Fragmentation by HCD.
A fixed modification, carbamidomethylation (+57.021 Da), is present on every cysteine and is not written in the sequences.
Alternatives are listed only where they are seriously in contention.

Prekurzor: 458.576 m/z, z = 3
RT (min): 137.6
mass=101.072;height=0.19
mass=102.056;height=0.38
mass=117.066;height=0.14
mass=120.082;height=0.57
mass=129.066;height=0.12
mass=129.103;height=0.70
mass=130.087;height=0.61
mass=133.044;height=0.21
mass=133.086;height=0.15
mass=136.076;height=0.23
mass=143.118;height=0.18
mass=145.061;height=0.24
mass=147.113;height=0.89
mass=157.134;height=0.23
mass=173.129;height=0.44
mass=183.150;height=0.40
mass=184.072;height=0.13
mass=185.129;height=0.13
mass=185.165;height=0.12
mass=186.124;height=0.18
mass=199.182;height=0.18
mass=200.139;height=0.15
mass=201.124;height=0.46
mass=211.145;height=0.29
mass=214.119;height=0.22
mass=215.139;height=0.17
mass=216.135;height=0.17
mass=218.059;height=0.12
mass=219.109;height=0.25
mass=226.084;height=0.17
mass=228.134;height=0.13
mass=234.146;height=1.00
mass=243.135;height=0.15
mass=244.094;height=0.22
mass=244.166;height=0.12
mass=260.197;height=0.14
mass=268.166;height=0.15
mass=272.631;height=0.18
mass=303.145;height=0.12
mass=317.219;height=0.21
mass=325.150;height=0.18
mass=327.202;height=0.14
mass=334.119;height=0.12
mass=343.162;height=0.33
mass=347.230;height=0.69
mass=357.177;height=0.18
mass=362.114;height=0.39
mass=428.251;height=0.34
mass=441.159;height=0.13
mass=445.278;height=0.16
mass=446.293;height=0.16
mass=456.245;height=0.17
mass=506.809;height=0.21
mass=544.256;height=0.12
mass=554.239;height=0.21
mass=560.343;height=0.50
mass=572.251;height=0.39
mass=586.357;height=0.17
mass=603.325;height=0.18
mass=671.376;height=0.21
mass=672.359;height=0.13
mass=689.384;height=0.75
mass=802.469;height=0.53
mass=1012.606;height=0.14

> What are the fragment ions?
102.056,imm. E
117.066,a2
129.103,y1-H2O
130.087,y1-NH3
133.044,imm. C(cam)
145.061,b2
147.113,y1
173.129,internal IS-CO
183.150,internal PL-CO
184.072,b3-H2O
186.124,internal NV-CO
201.124,internal IS
211.145,internal PL
214.119,internal NV
215.139,y4-NH3++
216.135,y2-H2O
218.059,internal GC
226.084,internal EN-H2O
234.146,y2
243.135,internal LE
244.094,internal EN
325.150,internal ENV-H2O
327.202,internal NVI
334.119,a4
343.162,internal ENV
347.230,y3
357.177,internal LEN
362.114,b4
441.159,b5-H2O
456.245,internal LENV
506.809,y9++
544.256,a6
554.239,b6-H2O
560.343,y5
572.251,b6
671.376,y6-H2O
672.359,y6-NH3
689.384,y6
802.469,y7
1012.606,y9

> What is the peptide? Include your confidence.
1. GSGCPLLENVISK: 99%